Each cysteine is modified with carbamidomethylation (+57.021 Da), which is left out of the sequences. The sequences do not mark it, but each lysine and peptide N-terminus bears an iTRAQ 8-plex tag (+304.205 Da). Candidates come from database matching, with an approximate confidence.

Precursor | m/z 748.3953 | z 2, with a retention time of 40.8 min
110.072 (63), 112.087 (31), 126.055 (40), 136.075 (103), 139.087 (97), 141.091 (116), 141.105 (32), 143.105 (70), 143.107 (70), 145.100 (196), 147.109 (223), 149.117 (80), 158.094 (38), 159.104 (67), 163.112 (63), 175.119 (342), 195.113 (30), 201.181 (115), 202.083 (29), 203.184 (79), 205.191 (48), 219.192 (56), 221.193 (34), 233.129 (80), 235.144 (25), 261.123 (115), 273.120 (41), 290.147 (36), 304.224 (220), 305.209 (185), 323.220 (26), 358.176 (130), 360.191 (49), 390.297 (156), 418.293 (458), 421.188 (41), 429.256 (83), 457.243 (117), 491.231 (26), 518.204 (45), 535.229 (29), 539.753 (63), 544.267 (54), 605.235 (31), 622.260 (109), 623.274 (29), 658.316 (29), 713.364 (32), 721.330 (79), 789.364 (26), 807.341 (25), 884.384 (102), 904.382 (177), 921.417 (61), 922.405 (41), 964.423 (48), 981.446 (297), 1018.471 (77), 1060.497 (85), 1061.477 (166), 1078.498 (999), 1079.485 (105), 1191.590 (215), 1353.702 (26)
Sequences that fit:
  LPPYVSNMDR, 99%
Formula: C59[13C]7H106N17[15N]O19S
Theoretical neutral mass: 1494.7808 Da
Precursor error: -3.1 ppm
Explained intensity: 58%
Order taken from the database: none
Marked peaks:
110.072 63 ?
112.087 31 imm(R-NH3)
126.055 40 ?
136.075 103 imm(Y)
139.087 97 ?
141.091 116 ?
141.105 32 ?
143.105 70 ?
143.107 70 ?
145.100 196 ?
147.109 223 ?
149.117 80 ?
158.094 38 y1-NH3
159.104 67 ?
163.112 63 ?
175.119 342 y1
195.113 30 int(PP)
201.181 115 ?
202.083 29 int(SN)
203.184 79 ?
205.191 48 ?
219.192 56 ?
221.193 34 ?
233.129 80 int(PY-CO)
235.144 25 ?
261.123 115 int(PY)
273.120 41 y2-NH3
290.147 36 y2
304.224 220 ?
305.209 185 ?
323.220 26 ?
358.176 130 int(PPY)
360.191 49 int(PYV)
390.297 156 a1
418.293 458 b1
421.188 41 y3
429.256 83 ?
457.243 117 int(PPYV)
491.231 26 y8 2+
518.204 45 y4-NH3
535.229 29 y4
539.753 63 y9 2+
544.267 54 ?
605.235 31 y5-NH3
622.260 109 y5
623.274 29 ?
658.316 29 int(PPYVSN)
713.364 32 ?
721.330 79 y6
789.364 26 ?
807.341 25 ?
884.384 102 y7
904.382 177 ?
921.417 61 ?
922.405 41 ?
964.423 48 y8-NH3
981.446 297 y8
1018.471 77 ?
1060.497 85 y9-H2O
1061.477 166 y9-NH3
1078.498 999 y9
1079.485 105 ?
1191.590 215 ?
1353.702 26 ?

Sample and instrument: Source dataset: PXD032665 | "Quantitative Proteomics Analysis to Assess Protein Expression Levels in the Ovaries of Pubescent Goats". Sample organism: Capra hircus. The sample: strain: Anhui white goat; material: ovary; itraq mix: prepubertal and pubertal ovaries. Peptides were generated by digestion with trypsin. Note that the instrument was Q Exactive HF.